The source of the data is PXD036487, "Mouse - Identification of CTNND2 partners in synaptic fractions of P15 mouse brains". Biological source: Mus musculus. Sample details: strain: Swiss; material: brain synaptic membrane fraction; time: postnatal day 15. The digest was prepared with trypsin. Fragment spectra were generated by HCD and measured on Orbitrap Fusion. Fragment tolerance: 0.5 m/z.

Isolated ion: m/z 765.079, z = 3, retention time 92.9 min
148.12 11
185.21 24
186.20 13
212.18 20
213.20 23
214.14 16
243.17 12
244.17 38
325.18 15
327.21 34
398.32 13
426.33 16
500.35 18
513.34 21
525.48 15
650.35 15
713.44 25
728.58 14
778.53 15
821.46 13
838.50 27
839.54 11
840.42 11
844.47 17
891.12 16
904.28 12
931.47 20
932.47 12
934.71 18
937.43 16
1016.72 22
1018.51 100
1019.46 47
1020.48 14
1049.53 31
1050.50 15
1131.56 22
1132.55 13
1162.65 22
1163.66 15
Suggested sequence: LVNVSPDLPNLISSMNVQQPK (almost certain, 99%)
Mods: none
Molecular formula: C100H169N27O32S
Theoretical neutral mass: 2292.2148 Da
Bond coverage: 13 of 20
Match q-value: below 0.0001
Measured neutral mass: 2292.215 Da
Order not shown by the fragments: L1-V2, P6-L8, P9-N10, N16-V17, P20-K21
What each peak is: y2 +PK = 244.17; y4 +QQ = 500.35; y6 +NV = 713.44; y7 +M = 844.47; y8 +S = 931.47; y9 +S = 1018.51; y10 +I = 1131.56; y13 2+ +PNL = 728.58; y16 2+ +PDL = 891.12; y17 2+ +S = 934.71; b2 +LV = 213.20; b3 +N = 327.21; b4 +V = 426.33; b5 +S = 513.34; b8 +PDL = 838.50; b10 +PN = 1049.53; b10 2+ = 525.48; b11 +L = 1162.65; b8-NH3 = 821.46; b19-H2O 2+ = 1016.72; a2 = 185.21; a4 = 398.32; b8 M+1 = 839.54; y8 M+1 = 932.47; y9 M+1 = 1019.46; b10 M+1 = 1050.50; y10 M+1 = 1132.55; b11 M+1 = 1163.66